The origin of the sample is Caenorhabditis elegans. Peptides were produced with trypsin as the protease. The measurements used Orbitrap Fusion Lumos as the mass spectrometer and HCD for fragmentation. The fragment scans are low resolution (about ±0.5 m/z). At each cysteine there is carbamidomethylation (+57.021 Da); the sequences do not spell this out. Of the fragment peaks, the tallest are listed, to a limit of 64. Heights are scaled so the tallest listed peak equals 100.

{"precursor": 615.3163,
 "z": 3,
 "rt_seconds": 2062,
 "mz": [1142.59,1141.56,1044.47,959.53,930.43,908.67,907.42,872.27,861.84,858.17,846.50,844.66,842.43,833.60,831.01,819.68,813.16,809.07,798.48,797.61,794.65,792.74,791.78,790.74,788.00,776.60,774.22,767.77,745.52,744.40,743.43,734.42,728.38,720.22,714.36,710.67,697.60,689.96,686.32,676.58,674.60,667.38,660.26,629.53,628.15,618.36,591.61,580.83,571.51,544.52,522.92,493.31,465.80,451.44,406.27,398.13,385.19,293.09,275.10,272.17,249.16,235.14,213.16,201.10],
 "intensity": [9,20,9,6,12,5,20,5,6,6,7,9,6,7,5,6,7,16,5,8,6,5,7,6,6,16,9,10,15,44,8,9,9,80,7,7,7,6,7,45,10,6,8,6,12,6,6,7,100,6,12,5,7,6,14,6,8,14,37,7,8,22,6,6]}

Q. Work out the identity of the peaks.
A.
744.40: y7
907.42: y8
1044.47: y9
522.92: y9²⁺
1141.56: y10
571.51: y10²⁺
628.15: y11²⁺
676.58: y12²⁺
720.22: y13²⁺
776.60: y14²⁺
858.17: y15²⁺
293.09: b2
406.27: b3
493.31: b4
667.38: y12-H2O²⁺
275.10: b2-H2O
745.52: y7+i
1142.59: y10+i

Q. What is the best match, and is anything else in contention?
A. (+42.01)-SYLSPLPHYPSQSLGR (high, 99%)

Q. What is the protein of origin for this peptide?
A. Alternative N-terminal open reading frame of ZYX-1 (azyx-1, A0A9J5HVW4), residues 2 to 17.